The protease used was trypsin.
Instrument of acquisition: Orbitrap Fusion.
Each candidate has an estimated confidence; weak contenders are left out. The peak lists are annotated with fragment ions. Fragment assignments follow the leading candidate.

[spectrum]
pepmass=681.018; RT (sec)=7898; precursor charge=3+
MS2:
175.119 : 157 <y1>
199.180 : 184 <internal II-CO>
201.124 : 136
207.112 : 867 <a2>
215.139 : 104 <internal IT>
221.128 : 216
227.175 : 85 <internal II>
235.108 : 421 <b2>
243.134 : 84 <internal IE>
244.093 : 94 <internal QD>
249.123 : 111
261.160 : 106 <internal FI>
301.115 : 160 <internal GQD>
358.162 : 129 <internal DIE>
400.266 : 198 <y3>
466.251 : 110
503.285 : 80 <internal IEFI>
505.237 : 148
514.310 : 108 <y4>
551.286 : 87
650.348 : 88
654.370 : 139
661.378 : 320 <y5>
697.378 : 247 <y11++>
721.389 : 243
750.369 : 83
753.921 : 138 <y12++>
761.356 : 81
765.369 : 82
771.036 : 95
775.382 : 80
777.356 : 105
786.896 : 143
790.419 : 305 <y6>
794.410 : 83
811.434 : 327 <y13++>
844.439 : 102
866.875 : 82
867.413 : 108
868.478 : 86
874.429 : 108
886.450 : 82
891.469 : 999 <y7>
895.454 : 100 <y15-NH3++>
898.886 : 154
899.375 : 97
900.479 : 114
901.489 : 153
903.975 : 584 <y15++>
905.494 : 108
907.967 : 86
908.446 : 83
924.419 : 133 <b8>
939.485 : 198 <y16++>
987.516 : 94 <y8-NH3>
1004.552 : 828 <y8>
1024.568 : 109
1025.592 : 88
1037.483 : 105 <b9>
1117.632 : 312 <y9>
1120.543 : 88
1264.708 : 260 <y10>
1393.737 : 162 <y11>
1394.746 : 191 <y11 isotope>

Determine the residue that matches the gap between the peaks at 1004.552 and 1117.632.
The gap comes to 113.080. The residue that fits is leucine or isoleucine (L/I), residue mass 113.084.

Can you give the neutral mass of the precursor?
2040.032 Da, i.e. (m/z − 1.00728) × 3.

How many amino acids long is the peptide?
It has 17 residues.

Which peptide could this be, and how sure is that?
YAGQDIEFIITEFNPKR - 99%

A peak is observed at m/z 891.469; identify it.
m/z 891.469 corresponds to y7, i.e. the last 7 residues (TEFNPKR), charge 1+.

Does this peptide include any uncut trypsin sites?
1; cleavage was missed after K16.

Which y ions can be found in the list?
y1, y3, y4, y5, y6, y7, y8, y9, y10, y11, y12, y13, y15 and y16.

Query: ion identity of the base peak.
At m/z 891.469: y7, corresponding to the last 7 residues (TEFNPKR), charge 1+.